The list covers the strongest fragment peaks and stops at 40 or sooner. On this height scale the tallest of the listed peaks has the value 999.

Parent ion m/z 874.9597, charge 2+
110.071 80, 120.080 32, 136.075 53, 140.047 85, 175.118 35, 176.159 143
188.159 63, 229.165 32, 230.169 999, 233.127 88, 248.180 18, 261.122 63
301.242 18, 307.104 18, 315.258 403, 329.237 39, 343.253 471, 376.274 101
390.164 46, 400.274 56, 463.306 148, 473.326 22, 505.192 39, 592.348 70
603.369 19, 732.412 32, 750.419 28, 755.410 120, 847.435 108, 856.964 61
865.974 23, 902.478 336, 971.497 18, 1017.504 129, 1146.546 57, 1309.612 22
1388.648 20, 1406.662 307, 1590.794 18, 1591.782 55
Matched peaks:
immonium F 120.080
immonium Y 136.075
tag ion 230.169
PY-CO internal 233.127
PY internal 261.122
a1 315.258
b1 343.253
y1 376.274
PYE internal 390.164
y2 463.306
PYEN[Deamidated] internal 505.192
y3 592.348
b3 603.369
b4 732.412
y4 755.410
b5 847.435
y5 902.478
y6 1017.504
y7 1146.546
y8 1309.612
y9-H2O 1388.648
y9 1406.662
Peptide candidates:
1. [TMT6plex]-IPYEN[Deamidated]FYESK[TMT6plex] | 99%
Mods: a TMT 6/10/11-plex tag on the N-terminus, deamidation on N5 and a TMT 6/10/11-plex tag on K10
Theoretical neutral mass: 1747.9074 Da
Error: -1.5 ppm
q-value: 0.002
Organism: Nematostella vectensis
Precursor neutral mass: 1747.905 Da

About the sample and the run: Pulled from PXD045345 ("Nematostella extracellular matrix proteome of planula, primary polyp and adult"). Sampled organism(s): Nematostella vectensis. Digestion of the proteins employed trypsin. Mass spectrometer used: Q Exactive.